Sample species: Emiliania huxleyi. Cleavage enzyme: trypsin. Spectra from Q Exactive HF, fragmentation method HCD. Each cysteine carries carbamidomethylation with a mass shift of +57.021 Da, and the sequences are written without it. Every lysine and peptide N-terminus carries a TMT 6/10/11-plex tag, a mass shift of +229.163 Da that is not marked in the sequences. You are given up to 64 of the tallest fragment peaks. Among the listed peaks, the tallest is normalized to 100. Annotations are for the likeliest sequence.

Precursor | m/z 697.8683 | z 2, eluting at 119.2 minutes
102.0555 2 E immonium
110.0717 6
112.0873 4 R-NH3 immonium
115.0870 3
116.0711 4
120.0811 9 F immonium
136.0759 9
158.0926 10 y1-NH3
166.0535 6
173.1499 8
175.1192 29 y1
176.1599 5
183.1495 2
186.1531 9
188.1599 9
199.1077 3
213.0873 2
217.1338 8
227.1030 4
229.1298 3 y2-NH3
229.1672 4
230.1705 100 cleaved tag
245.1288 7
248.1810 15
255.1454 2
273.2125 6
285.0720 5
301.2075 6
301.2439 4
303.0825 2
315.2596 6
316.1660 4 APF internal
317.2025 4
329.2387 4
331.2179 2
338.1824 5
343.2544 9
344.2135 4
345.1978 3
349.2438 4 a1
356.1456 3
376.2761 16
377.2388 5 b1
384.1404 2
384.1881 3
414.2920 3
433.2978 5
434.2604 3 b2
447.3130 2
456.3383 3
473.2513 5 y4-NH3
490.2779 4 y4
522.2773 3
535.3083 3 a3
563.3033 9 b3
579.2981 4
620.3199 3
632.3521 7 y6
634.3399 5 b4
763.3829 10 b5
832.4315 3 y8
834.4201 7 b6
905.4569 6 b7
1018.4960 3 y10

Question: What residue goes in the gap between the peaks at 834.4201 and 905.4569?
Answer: The match is alanine (A): gap 71.0368, residue mass 71.0371.

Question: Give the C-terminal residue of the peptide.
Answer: R (arginine).

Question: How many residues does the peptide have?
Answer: 11 amino acid residues.

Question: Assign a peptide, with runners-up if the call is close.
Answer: FGEAEAAPFAR (0.99)

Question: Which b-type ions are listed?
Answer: b1, b2, b3, b4, b5, b6 and b7.

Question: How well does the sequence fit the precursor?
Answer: With a calculated m/z of 697.8669, the error comes to +2.0 ppm.